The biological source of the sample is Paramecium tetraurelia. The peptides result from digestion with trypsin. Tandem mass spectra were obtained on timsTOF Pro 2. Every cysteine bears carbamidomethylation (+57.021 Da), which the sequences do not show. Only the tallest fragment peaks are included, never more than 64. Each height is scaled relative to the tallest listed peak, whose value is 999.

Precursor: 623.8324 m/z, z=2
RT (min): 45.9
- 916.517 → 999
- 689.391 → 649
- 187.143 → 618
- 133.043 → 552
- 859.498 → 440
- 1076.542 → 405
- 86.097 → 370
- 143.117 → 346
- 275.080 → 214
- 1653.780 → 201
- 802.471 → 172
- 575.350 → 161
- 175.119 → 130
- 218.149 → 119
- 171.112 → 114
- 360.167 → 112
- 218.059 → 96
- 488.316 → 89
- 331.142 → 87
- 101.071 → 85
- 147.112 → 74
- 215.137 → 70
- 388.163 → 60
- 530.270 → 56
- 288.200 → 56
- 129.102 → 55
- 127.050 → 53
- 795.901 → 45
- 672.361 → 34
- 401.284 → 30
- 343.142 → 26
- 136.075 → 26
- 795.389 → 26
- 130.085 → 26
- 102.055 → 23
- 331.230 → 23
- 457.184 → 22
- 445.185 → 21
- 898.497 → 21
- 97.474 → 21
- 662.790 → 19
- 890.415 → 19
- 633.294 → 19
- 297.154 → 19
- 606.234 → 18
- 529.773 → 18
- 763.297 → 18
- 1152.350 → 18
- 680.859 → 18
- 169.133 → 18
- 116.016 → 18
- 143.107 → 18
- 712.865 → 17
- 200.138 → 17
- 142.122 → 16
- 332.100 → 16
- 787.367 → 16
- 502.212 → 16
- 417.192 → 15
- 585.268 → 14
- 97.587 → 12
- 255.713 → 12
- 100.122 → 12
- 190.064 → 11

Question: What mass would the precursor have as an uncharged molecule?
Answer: Evaluating 2 × (m/z − 1.00728) gives 1245.650 Da.

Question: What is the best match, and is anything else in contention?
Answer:
1. GLCGGINSSIIR - 0.99

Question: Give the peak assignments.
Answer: 86.097 imm L/I, 133.043 imm C(cam), 143.117 a2, 171.112 b2, 175.119 y1, 190.064 CG-CO internal, 218.059 CG internal, 275.080 CGG internal, 288.200 y2, 331.142 b3, 360.167 a4, 388.163 b4, 401.284 y3, 417.192 a5, 445.185 b5, 488.316 y4, 529.773 y10-H2O++, 530.270 y10-NH3++, 575.350 y5, 672.361 y6-NH3, 689.391 y6, 802.471 y7, 859.498 y8, 898.497 y9-H2O, 916.517 y9, 1076.542 y10

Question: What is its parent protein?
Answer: ATP synthase subunit gamma, mitochondrial (GSPATT00030639001, A0BN84), residues 106 to 117 (other genes whose proteins hold it: 2).